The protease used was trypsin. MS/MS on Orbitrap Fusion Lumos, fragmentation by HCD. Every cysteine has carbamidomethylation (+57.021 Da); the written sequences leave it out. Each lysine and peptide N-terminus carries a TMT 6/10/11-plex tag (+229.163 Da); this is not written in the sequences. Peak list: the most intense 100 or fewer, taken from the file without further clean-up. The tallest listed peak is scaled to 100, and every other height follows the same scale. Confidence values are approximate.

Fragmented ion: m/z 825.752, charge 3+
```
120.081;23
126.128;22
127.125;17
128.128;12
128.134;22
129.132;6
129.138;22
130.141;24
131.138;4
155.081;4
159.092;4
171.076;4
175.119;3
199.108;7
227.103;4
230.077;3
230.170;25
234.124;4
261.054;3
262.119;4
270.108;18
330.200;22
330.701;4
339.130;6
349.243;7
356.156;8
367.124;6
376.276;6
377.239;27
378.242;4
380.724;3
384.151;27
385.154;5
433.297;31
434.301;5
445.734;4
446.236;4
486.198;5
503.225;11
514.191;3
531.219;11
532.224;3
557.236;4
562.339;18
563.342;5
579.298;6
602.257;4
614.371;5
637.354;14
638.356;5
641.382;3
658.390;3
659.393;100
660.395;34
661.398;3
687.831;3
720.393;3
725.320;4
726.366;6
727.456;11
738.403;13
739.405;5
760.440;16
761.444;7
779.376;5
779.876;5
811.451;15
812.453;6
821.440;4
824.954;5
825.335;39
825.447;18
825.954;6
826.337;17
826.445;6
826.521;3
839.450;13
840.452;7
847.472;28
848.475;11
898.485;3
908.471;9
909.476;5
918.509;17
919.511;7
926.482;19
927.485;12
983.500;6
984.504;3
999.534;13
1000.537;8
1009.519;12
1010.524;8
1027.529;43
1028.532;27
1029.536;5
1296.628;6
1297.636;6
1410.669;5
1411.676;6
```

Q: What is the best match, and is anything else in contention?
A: FPYTTSTPGN(deam)NFASTPEGK 0.95

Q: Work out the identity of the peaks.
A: imm F 120.08 | reporter 126.13 | reporter 127.13 | reporter 128.13 | reporter 128.13 | reporter 129.13 | reporter 129.14 | reporter 130.14 | reporter 131.14 | int. PG 155.08 | int. TP 199.11 | int. PE 227.10 | int. N(deam)N 230.08 | tag ion 230.17 | int. NF-CO 234.12 | int. NF 262.12 | int. PGN(deam) 270.11 | y(4)++ 330.20 | y(4)++ M+1 330.70 | a(1) 349.24 | y(1) 376.28 | b(1) 377.24 | b(1) M+1 378.24 | y(5)++ 380.72 | int. PGN(deam)N 384.15 | int. PGN(deam)N M+1 385.15 | y(2) 433.30 | y(2) M+1 434.30 | int. PGN(deam)NF 531.22 | int. PGN(deam)NF M+1 532.22 | y(3) 562.34 | y(3) M+1 563.34 | int. PGN(deam)NFA 602.26 | b(3) 637.35 | b(3) M+1 638.36 | y(4)-H2O 641.38 | y(4) 659.39 | y(4) M+1 660.40 | y(4) M+2 661.40 | b(4)-H2O 720.39 | b(4) 738.40 | b(4) M+1 739.41 | y(5) 760.44 | y(5) M+1 761.44 | a(5) 811.45 | a(5) M+1 812.45 | b(5)-H2O 821.44 | b(5) 839.45 | b(5) M+1 840.45 | y(6) 847.47 | y(6) M+1 848.48 | a(6) 898.49 | b(6)-H2O 908.47 | b(6)-H2O M+1 909.48 | y(7) 918.51 | y(7) M+1 919.51 | b(6) 926.48 | b(6) M+1 927.49 | a(7) 999.53 | a(7) M+1 1000.54 | b(7)-H2O 1009.52 | b(7)-H2O M+1 1010.52 | b(7) 1027.53 | b(7) M+1 1028.53 | b(7) M+2 1029.54 | b(10) 1296.63 | b(10) M+1 1297.64 | b(11) 1410.67 | b(11) M+1 1411.68

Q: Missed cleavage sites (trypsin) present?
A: It has none.

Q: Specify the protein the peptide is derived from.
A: C-phycocyanin alpha subunit (cpcA1, P13530), residues 64 to 82 (not unique: other genes encoding it, 1).